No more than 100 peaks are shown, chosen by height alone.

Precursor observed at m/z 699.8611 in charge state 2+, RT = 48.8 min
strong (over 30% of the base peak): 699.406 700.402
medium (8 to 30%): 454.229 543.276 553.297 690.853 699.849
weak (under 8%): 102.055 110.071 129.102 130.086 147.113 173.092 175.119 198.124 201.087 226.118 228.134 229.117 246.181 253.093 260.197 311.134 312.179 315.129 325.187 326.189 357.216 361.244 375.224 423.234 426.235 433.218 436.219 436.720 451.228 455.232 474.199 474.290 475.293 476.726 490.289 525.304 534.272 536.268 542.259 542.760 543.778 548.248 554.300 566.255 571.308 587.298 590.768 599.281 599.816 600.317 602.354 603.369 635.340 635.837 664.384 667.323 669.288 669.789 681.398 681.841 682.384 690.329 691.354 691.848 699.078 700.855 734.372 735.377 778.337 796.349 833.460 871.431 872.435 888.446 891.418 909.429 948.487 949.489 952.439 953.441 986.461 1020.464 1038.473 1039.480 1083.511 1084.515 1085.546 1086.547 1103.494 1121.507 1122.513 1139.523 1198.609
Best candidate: EAIHDTEIETLK
Confidence: 0.99
Elemental formula: C60H99N15O23
Theoretical neutral mass: 1397.7038 Da
Mass error: +2.7 ppm
Bonds covered: 10 of 11
Precursor neutral mass: 1397.708 Da
Labelled peaks: 102.06 (a1), 110.07 (H immonium), 129.10 (y1-H2O), 130.09 (y1-NH3), 147.11 (y1), 173.09 (a2), 201.09 (b2), 253.09 (HD internal), 260.20 (y2), 361.24 (y3), 423.23 (a4), 433.22 (b4-H2O), 451.23 (b4), 490.29 (y4), 534.27 (y9-H2O^2), 543.28 (y9^2), 543.78 (y9^2 M+1), 548.25 (b5-H2O), 566.26 (b5), 599.82 (y10^2), 600.32 (y10^2 M+1), 603.37 (y5), 635.34 (y11^2), 635.84 (y11^2 M+1), 690.85 (p-H2O^2), 691.35 (p-H2O^2 M+1), 778.34 (b7-H2O), 796.35 (b7), 833.46 (y7), 891.42 (b8-H2O), 909.43 (b8), 948.49 (y8), 949.49 (y8 M+1), 1020.46 (b9-H2O), 1038.47 (b9), 1039.48 (b9 M+1), 1085.55 (y9), 1086.55 (y9 M+1), 1121.51 (b10-H2O), 1122.51 (b10-H2O M+1), 1139.52 (b10)

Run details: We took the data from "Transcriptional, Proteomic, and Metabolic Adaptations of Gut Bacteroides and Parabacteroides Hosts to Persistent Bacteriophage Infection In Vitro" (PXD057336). Enzyme: trypsin. Acquired on Orbitrap Exploris 480 with HCD.